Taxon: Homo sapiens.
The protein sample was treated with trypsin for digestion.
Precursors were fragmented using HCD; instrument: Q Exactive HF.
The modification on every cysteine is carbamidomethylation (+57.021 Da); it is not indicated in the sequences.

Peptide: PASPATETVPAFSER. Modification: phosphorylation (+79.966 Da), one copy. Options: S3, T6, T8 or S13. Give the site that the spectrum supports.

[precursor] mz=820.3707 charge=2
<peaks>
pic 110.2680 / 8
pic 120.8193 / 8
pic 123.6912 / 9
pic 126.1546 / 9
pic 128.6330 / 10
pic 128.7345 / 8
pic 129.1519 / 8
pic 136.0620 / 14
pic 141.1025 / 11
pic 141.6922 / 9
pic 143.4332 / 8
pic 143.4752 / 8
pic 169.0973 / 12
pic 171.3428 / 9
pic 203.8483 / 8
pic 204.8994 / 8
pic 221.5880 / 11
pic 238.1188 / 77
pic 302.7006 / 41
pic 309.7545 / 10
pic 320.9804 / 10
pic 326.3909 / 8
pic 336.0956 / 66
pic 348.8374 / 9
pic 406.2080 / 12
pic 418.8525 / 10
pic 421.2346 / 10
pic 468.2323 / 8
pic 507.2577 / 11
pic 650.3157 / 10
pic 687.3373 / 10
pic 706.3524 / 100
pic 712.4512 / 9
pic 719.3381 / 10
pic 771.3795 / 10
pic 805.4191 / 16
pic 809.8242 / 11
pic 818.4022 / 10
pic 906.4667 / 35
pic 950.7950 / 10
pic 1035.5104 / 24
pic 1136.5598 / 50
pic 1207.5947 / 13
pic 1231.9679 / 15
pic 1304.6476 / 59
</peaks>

Answer: S3 (PAS[+79.9663]PATETVPAFSER). Judged by b_3 at 336.0956, y_10 at 1136.5598 and y_12 at 1304.6476, the fit is to S3 and not to T6. Evidence: b_3 at 336.0956, y_10 at 1136.5598 and y_12 at 1304.6476. Fits S3. Does not fit T8. It is S3, and not S13, that fits b_3 at 336.0956, y_6 at 706.3524 and y_12 at 1304.6476.

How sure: 99%
Matched peaks: a_2 (141.1025); b_2 (169.0973); b_3-H3PO4 (238.1188); b_3 (336.0956); b_5-H3PO4 (406.2080); b_6-H3PO4 (507.2577); y_13-H3PO4++ (687.3373); y_6 (706.3524); prec-H3PO4++ (771.3795); y_7 (805.4191); y_8 (906.4667); y_9 (1035.5104); y_10 (1136.5598); y_11 (1207.5947); y_12 (1304.6476)